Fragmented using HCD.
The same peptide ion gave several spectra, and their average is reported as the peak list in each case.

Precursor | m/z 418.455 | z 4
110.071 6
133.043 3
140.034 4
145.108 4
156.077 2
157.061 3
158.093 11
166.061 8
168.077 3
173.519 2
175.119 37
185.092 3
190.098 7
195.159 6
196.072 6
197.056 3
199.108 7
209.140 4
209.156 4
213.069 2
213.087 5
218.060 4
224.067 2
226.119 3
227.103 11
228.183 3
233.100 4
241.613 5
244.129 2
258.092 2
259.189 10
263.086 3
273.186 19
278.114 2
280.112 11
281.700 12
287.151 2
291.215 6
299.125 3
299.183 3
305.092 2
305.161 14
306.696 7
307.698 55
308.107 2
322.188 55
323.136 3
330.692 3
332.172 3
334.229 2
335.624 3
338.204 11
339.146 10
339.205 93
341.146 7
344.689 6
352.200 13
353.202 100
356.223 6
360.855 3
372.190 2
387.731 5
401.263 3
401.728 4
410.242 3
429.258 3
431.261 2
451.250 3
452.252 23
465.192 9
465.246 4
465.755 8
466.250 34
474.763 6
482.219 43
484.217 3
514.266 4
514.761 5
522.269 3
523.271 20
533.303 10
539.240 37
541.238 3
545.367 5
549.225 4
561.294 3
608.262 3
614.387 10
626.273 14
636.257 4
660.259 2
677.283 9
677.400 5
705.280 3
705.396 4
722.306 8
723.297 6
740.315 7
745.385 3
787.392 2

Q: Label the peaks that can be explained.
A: 175.119: y1; 322.188: y2; 482.219: y3; 241.613: y3^2; 539.240: y4; 626.273: y5; 740.315: y6; 209.156: b1^2; 545.367: b2; 273.186: b2^2; 705.396: b3; 353.202: b3^2; 401.728: b4^2; 466.250: b5^2; 523.271: b6^2; 158.093: y1-17; 305.161: y2-17; 465.192: y3-17; 233.100: y3-17^2; 608.262: y5-18; 722.306: y6-18; 344.689: b3-17^2; 514.266: b6-18^2; 514.761: b6-17^2; 677.400: a3; 199.108: internal PE-28; 218.060: internal GC(cam); 227.103: internal PE; 258.092: internal C(cam)P; 280.112: internal C(cam)F-28; 305.092: internal SGC(cam); 308.107: internal C(cam)F; 323.136: internal PEN-18; 341.146: internal PEN; 133.043: imm C(cam); 145.108: intact tag; 723.297: y6-18 isotope

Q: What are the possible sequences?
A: (itraq4)-K(itraq4)QC(cam)PENSGC(cam)FR
ID confidence: very strong

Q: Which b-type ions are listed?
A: b1, b2, b3, b4, b5 and b6.